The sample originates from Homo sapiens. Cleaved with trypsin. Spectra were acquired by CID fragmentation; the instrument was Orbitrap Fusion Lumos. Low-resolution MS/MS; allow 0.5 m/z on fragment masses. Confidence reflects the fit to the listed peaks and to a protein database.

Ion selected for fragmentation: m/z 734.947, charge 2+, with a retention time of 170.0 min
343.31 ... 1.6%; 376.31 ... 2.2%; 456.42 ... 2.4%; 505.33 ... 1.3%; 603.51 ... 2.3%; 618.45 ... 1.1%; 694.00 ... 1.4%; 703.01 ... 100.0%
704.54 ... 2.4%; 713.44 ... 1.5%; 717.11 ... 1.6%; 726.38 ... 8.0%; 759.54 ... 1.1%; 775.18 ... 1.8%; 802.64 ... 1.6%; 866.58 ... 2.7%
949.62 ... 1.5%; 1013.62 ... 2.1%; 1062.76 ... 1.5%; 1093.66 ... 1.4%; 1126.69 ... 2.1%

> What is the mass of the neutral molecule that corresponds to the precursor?
Taking the proton mass 1.00728 off the m/z and then multiplying by 2 gives 1467.879 Da.

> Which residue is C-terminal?
Lysine, written K.

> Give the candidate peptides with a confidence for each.
(+229.16)-LLFTM(+15.99)LEK(+229.16)
Probability: 99%
Could also be: none found

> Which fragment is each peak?
- 376.31: y1+ +K(+229.16)
- 505.33: y2+ +E
- 618.45: y3+ +L
- 866.58: y5+ +TM(+15.99)
- 1013.62: y6+ +F
- 1126.69: y7+ +L
- 343.31: b1+ +(+229.16)-L
- 456.42: b2+ +L
- 603.51: b3+ +F
- 704.54: b4+ +T
- 1093.66: b7+ +M(+15.99)LE

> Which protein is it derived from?
Condensin complex subunit 1 (NCAPD2, Q15021), residues 1058 to 1065.

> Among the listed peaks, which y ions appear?
y1, y2, y3, y5, y6 and y7.

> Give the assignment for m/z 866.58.
The peak at m/z 866.58 comes from y5+, that is, the last 5 residues (TMLEK), charge 1+.